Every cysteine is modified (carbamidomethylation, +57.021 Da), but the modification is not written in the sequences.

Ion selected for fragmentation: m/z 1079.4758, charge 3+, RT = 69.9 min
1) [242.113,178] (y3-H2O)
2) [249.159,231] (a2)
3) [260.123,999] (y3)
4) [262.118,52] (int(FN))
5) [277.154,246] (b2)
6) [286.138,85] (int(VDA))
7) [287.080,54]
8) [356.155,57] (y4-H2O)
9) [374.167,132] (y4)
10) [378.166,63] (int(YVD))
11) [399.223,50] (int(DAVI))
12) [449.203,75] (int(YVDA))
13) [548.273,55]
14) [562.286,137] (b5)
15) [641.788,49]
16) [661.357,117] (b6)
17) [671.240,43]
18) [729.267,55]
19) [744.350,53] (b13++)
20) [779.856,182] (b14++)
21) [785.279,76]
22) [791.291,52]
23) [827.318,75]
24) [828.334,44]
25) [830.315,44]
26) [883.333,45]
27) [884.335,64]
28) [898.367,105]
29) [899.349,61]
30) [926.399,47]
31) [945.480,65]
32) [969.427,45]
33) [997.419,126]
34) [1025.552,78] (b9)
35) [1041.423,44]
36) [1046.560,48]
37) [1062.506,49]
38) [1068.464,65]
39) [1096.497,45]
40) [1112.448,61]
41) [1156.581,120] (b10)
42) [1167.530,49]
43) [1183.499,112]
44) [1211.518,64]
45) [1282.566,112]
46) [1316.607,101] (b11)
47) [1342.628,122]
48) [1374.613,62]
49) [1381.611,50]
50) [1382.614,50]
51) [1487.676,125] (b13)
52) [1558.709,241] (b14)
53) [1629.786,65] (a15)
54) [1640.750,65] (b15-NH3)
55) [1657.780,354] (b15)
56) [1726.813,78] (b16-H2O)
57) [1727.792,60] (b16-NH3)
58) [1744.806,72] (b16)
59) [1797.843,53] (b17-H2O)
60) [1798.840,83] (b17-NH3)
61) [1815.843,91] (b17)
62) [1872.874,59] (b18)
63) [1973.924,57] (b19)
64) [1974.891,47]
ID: IYVDAVINHMCGNAVSAGTSSTCGSYFNPGS 99%
Modified residues: only the fixed ones
Calculated monoisotopic mass: 3235.4009 Da
Mass error: +1.4 ppm
Share of listed intensity explained: 68%
Bond coverage: 15 of 30
Measured neutral mass: 3235.406 Da

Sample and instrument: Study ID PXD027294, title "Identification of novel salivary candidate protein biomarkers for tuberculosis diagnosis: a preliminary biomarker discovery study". Sample source (organism): Homo sapiens. Proteolysis: trypsin. Precursors were fragmented using HCD; instrument: Q Exactive.